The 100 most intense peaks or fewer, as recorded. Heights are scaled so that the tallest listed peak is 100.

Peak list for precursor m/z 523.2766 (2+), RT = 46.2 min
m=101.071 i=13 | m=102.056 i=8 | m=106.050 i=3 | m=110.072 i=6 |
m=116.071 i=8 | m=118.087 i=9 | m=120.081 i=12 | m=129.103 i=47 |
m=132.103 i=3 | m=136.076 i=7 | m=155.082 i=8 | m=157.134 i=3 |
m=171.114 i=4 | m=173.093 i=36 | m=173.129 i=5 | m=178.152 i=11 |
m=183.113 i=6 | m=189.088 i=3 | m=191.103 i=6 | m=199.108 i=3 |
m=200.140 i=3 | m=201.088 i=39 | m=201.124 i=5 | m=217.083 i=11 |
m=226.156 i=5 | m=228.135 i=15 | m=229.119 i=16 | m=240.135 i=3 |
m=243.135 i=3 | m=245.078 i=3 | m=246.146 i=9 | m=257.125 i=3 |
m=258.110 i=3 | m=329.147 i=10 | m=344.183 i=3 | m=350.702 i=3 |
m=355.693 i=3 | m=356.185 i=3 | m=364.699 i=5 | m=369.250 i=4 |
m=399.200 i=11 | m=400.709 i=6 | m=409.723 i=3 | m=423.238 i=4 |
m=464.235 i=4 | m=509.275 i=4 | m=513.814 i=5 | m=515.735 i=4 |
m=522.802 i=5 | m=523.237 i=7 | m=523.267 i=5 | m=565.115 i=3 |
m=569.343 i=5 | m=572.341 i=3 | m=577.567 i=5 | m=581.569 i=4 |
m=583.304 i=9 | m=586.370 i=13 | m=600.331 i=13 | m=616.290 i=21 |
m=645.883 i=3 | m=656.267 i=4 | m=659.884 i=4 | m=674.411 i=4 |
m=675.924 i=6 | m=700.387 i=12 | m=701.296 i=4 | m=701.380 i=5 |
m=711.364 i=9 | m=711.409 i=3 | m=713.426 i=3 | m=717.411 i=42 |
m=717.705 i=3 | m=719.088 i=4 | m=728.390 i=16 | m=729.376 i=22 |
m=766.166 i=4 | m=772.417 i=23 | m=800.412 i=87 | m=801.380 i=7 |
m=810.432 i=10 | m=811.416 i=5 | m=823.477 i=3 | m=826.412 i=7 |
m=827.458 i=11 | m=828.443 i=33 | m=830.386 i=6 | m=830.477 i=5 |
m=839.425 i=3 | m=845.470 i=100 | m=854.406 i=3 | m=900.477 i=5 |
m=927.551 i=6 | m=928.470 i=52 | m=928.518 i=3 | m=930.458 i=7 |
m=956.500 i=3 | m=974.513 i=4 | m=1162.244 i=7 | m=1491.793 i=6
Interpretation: AEQMRLAQV
Est. probability: 0.99
Mods: none; Formula: C43H76N14O14S; Cleavages seen: 8 of 8; Organism: Homo sapiens; Measured neutral mass: 1044.539 Da; Residues the ladder does not order: none
Peak identities:
y1 118.087
y2 246.146
y5 586.370
y6 717.411
y7 845.470
y7++ 423.238
y8 974.513
b2 201.088
b3 329.147
b5 616.290
b6 729.376
b7 800.412
b7++ 400.709
b8 928.470
y2-H2O 228.135
y2-NH3 229.119
y5-NH3 569.343
y6-NH3 700.387
y7-NH3 828.443
y8-H2O 956.500
b6-H2O 711.364
b6-H2O++ 356.185
a2 173.093
a6 701.380
a7 772.417
a8 900.477
EQ internal 258.110
Imm-Q 101.071
Imm-E 102.056

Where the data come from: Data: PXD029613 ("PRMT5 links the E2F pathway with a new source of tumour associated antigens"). Sample organism: Homo sapiens. The sample: strain: HCT116; material: colon cancer cells. Which protease was used? None; the peptides were measured undigested. The peptides were measured on Orbitrap Fusion Lumos.